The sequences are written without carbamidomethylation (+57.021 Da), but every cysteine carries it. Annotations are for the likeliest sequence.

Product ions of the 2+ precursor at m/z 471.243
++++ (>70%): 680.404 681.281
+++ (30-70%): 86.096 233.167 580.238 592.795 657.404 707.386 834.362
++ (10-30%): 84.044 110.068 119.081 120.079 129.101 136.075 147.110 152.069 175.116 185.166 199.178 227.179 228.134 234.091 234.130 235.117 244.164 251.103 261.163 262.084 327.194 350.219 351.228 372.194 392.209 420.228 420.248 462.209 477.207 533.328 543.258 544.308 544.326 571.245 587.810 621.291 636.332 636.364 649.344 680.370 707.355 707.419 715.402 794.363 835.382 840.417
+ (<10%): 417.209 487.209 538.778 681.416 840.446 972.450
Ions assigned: 147.11 is y1, 420.25 is y4, 533.33 is y5, 680.40 is y6, 840.42 is y7, 262.08 is b2, 129.10 is y1-H2O, 234.09 is a2, 86.10 is L/I immonium, 120.08 is F immonium
Ranked matches:
1. TCFISSVK - almost certain, 99%
Modified residues: only the fixed ones
Molecular formula: C41H68N10O13S
Taxon: Homo sapiens

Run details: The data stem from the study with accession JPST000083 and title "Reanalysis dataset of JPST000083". The sample under study is from Homo sapiens. Sample details: strain: 414C2 induced pluripotent stem cell line; material: cells. Protein cleavage by trypsin. Spectra were acquired on TripleTOF 5600.